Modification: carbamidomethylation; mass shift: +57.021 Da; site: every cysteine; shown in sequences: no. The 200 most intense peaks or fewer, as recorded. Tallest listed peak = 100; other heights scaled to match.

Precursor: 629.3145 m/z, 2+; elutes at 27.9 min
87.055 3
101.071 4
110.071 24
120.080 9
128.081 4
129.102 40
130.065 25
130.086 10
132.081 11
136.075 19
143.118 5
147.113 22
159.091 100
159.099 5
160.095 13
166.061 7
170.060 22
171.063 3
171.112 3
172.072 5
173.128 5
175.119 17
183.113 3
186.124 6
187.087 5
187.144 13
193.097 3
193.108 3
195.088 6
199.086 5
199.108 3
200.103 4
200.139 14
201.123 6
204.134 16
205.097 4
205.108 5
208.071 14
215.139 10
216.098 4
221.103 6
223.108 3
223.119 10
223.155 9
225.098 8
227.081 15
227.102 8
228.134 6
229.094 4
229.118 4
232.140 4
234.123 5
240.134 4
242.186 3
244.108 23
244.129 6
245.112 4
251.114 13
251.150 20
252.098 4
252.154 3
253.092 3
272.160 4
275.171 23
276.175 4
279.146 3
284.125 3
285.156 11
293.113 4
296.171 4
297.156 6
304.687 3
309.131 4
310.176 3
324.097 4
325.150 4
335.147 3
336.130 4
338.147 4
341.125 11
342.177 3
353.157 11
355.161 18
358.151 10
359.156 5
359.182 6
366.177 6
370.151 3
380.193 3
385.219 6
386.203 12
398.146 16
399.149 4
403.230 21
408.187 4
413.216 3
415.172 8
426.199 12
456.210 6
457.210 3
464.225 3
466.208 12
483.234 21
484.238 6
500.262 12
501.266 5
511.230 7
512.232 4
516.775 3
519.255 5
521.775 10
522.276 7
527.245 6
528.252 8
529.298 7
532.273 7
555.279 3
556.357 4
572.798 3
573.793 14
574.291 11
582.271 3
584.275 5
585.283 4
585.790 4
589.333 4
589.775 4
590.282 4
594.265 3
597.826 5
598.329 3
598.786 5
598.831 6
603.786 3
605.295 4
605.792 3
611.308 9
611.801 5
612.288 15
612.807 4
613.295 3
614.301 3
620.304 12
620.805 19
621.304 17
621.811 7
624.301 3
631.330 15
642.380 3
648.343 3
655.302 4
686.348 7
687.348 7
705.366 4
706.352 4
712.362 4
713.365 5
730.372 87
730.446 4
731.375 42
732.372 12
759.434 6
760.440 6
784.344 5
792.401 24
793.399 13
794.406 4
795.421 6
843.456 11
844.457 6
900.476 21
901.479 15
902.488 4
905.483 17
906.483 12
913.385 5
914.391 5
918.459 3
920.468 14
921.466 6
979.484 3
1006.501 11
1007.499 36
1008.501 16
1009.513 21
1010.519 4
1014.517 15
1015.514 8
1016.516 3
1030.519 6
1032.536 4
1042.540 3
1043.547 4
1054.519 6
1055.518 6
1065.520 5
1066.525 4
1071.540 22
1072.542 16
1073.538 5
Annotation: y1+ 147.11 | y2+ 204.13 | y3+ 275.17 | y4+ 403.23 | y5+ 532.27 | y7+ 730.37 | y8+ 843.46 | y9+ 900.48 | y10+ 1014.52 | y11+ 1071.54 | b2+ 244.11 | b3+ 358.15 | b4+ 415.17 | b5+ 528.25 | y1-H2O+ 129.10 | y1-NH3+ 130.09 | y2-H2O+ 186.12 | y4-H2O+ 385.22 | y4-NH3+ 386.20 | y7-H2O+ 712.36 | y11-NH3+ 1054.52 | b3-NH3+ 341.13 | b4-NH3+ 398.15 | b5-NH3+ 511.23 | a5+ 500.26 | parent-H2O++ 620.30 | parent-NH3++ 620.81 | internal GNG 229.09 | internal GIT 272.16 | internal NGI 285.16 | internal GNGI 342.18 | internal PEQ 355.16 | internal PEQA 426.20 | internal TPEQ 456.21 | immonium N 87.06 | immonium Q 101.07 | immonium W 159.09 | immonium W iso1 160.10 | b2+ iso1 245.11 | y3+ iso1 276.18 | b3+ iso1 359.16 | b4-NH3+ iso1 399.15 | internal TPEQ iso1 457.21 | a5+ iso1 501.27 | b5-NH3+ iso1 512.23 | parent-NH3++ iso1 621.30 | parent-NH3++ iso2 621.81 | y7+ iso1 731.38 | y7+ iso2 732.37 | y8+ iso1 844.46 | y9+ iso1 901.48 | y9+ iso2 902.49 | y10+ iso1 1015.51 | y10+ iso2 1016.52 | y11-NH3+ iso1 1055.52 | y11+ iso1 1072.54 | y11+ iso2 1073.54
Rank 1: WGNGITPEQAGK 0.99
Calculated mass: 1256.6149 Da; Mass error: -0.4 ppm; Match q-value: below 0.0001; Protein's organism: Prevotella intermedia; Observed mass: 1256.614 Da; Stretches of unproven order: T6-P7

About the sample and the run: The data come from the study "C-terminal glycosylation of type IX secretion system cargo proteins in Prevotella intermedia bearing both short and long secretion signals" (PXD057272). Taxonomy: Prevotella intermedia ATCC 25611 = DSM 20706. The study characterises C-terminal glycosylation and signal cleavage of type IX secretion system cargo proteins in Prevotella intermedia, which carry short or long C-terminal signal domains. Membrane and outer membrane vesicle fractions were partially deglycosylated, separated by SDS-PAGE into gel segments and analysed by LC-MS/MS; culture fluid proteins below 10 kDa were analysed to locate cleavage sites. Sample details: strain: ATCC 25611; medium: brain-heart infusion and tryptic soy broth with hemin, vitamin K and cysteine; time: 24 h growth. The proteins had been digested by trypsin. What were the spectra measured on? Orbitrap Fusion Lumos.